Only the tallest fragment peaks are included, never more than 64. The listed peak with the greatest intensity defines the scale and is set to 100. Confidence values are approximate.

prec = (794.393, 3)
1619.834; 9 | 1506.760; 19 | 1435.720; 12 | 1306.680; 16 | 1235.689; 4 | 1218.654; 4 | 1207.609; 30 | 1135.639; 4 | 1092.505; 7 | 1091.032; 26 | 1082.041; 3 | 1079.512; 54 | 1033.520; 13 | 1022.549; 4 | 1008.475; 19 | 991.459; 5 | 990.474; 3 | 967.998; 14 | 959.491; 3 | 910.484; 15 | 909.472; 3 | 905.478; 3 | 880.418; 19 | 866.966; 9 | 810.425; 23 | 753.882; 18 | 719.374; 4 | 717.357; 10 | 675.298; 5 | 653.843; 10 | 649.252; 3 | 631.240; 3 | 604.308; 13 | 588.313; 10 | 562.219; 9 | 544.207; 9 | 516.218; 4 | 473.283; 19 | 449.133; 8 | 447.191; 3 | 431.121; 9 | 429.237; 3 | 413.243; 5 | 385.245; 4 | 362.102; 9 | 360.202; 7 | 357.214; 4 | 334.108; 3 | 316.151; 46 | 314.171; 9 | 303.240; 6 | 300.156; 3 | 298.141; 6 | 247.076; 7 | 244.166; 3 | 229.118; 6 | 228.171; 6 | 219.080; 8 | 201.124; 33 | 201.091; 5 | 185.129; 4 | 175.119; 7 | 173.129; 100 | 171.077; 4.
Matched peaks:
- y1+, 175.12
- y3+, 360.20
- y4+, 473.28
- y5+, 588.31
- y6+, 717.36
- y7+, 880.42
- y8+, 1008.48
- y9+, 1079.51
- y10+, 1207.61
- y10++, 604.31
- y11+, 1306.68
- y11++, 653.84
- y12+, 1435.72
- y13+, 1506.76
- y13++, 753.88
- y14+, 1619.83
- y14++, 810.43
- y15++, 866.97
- y16++, 910.48
- y17++, 968.00
- y18++, 1033.52
- y19++, 1091.03
- b2+, 201.12
- b3+, 316.15
- b4+, 447.19
- b5+, 562.22
- b6+, 649.25
- y8-H2O+, 990.47
- y8-NH3+, 991.46
- y17-NH3++, 959.49
- b3-H2O+, 298.14
- b5-H2O+, 544.21
- b6-H2O+, 631.24
- a2+, 173.13
- int. IA, 185.13
- int. DM-CO, 219.08
- int. VK, 228.17
- int. LD, 229.12
- int. DM, 247.08
- int. AEV, 300.16
- int. IAE, 314.17
- int. MDS, 334.11
- int. EVK, 357.21
- int. DMD, 362.10
- int. SIIA, 385.25
- int. IAEV, 413.24
- int. DSII, 429.24
- int. DMDS, 449.13
Best hit: SLDMDSIIAEVKAQYEDIANR (prob. 99%)
Mods: none; Theoretical neutral mass: 2380.1580 Da; Explained intensity: 91%; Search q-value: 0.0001; From protein: Keratin, type II cytoskeletal 8 (KRT8, P05787); Location: 253-273; Protein's organism: Homo sapiens; Precursor neutral mass: 2380.157 Da; Residues whose order the peaks leave open: S1-L2, A19-N20

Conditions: Sample origin: Homo sapiens. Sample conditions: strain: U2OS; material: cells (histone gel bands from total extract). Digestion was done with trypsin. MS2 spectra: HCD, acquired on Q Exactive HF.